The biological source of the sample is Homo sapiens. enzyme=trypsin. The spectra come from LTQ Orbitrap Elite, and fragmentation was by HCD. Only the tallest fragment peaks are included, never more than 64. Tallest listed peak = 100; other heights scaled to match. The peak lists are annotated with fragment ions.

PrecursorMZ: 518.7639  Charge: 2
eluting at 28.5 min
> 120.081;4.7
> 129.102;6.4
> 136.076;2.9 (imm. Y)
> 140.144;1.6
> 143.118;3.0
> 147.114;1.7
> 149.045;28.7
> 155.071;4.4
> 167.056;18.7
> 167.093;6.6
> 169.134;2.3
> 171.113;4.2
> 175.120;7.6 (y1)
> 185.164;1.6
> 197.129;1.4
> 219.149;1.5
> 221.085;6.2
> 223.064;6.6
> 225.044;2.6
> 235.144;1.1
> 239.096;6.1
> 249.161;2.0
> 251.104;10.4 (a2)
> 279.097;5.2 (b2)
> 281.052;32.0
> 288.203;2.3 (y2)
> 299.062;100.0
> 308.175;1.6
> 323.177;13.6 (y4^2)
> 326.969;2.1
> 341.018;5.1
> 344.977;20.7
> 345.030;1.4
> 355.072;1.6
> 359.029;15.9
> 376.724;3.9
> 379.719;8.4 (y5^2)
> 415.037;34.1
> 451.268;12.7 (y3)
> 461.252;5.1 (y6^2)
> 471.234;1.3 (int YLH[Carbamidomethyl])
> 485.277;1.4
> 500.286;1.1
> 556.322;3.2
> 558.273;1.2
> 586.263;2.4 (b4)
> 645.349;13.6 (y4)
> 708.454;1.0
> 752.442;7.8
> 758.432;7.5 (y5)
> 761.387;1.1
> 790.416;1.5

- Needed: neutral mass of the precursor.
  1035.513 Da, where the mass equals 2 times (m/z − 1.00728).

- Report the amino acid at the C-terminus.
  Arginine, symbol R.

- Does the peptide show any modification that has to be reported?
  Yes. To be listed: carbamidomethylation on H4.

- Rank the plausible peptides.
  DYLH[Carbamidomethyl]YIR (high, 90%)

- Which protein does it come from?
  Small ribosomal subunit protein uS17 (RPS11, P62280), residues 91 to 97.